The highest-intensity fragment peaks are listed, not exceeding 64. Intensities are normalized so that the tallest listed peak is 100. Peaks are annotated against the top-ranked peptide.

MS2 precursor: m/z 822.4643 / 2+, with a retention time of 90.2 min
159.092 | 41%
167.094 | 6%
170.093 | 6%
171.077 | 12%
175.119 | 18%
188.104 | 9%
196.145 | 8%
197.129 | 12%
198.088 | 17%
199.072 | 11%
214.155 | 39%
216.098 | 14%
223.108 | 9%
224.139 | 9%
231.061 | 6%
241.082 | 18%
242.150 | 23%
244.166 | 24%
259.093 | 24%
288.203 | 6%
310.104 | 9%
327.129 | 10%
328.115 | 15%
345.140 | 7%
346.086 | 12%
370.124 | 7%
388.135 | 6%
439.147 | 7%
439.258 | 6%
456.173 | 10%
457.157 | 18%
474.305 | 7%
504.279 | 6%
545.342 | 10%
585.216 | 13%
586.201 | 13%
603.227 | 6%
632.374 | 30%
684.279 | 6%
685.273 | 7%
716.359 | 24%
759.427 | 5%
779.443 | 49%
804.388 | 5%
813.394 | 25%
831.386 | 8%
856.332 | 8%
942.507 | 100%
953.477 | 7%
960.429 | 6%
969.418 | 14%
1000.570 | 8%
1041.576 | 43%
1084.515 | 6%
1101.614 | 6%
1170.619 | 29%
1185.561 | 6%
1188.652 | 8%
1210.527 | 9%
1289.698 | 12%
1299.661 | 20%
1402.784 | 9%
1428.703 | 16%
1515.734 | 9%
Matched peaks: 244.166 -> y2; 759.427 -> y7; 1000.570 -> y10; 1101.614 -> y11; 1188.652 -> y12; 1289.698 -> y13; 1402.784 -> y14; 242.150 -> b2; 224.139 -> b2-H2O; 439.258 -> b4-NH3; 214.155 -> a2
Plausible peptides: {"QIITSTGALSLESVPK": "high, 90%"}
PTMs: none | Molecular formula: C72H126N18O25 | Error: -0.1 ppm | Intensity explained: 16% | Backbone bonds with an ion: 7 of 15 | Neutral mass: 1642.914 Da | Order not fixed by the main ion series: Q1-I2, G7-L9, S10-V14, P15-K16
Probable co-eluting peptide: QSEEEVYFSASVLR, charge 2, m/z 822.40; its peaks: 175.119 -> y1; 216.098 -> b2; 288.203 -> y2; 345.140 -> b3; 474.305 -> y4; 545.342 -> y5; 603.227 -> b5; 632.374 -> y6; 779.443 -> y7; 942.507 -> y8; 1041.576 -> y9; 1170.619 -> y10; 1299.661 -> y11; 1428.703 -> y12; 1515.734 -> y13

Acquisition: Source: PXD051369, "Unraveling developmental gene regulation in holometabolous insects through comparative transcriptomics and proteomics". Sample source (organism): Bombyx mori. The sample: material: whole animal; time: egg, freshly laid (white); stage: egg. Digestion: trypsin. These are HCD spectra acquired on Orbitrap Exploris 480.